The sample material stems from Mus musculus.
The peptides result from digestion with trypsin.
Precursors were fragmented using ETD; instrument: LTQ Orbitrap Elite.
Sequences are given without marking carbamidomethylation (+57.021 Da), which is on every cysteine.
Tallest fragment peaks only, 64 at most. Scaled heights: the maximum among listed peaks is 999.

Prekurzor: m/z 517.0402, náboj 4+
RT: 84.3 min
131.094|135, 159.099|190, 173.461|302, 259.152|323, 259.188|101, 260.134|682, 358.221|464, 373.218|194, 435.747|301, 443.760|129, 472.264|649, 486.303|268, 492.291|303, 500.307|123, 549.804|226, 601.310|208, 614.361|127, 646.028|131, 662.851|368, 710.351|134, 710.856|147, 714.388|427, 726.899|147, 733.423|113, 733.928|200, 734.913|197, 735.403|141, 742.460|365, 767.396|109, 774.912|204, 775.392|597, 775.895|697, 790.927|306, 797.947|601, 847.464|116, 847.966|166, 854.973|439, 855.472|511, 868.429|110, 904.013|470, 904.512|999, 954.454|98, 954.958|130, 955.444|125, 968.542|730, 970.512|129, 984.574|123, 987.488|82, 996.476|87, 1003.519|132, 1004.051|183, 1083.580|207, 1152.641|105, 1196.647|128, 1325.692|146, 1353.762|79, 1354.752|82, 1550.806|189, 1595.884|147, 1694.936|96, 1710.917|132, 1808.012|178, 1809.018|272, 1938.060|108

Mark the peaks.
[(131.094, "z1 +K"), (259.152, "z2 +Q"), (358.221, "z3 +V"), (472.264, "z4 +N"), (601.310, "z5 +E"), (714.388, "z6 +L"), (435.747, "z7^2+ +R"), (492.291, "z8^2+ +L"), (549.804, "z9^2+ +D"), (662.851, "z11^2+ +EP"), (726.899, "z12^2+ +K"), (790.927, "z13^2+ +Q"), (847.464, "z14^2+ +L"), (904.013, "z15^2+ +L"), (260.134, "c2 +NQ"), (373.218, "c3 +L"), (486.303, "c4 +L"), (614.361, "c5 +Q"), (742.460, "c6 +K"), (968.542, "c8 +EP"), (1083.580, "c9 +D"), (1196.647, "c10 +L"), (733.423, "c12^2+ +RL"), (797.947, "c13^2+ +E"), (854.973, "c14^2+ +N"), (1808.012, "c15 +V"), (904.512, "c15^2+"), (646.028, "c16^3+ +Q"), (1694.936, "z14+H"), (733.928, "c12^2+ 13C"), (847.966, "z14^2+ 13C"), (855.472, "c14^2+ 13C"), (1809.018, "c15 13C")]

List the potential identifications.
NQLLQKEPDLRLENVQK
Conf.: very high

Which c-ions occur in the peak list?
c2, c3, c4, c5, c6, c8, c9, c10, c12, c13, c14, c15 and c16.

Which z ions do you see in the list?
z1, z2, z3, z4, z5, z6, z7, z8, z9, z11, z12, z13, z14 and z15.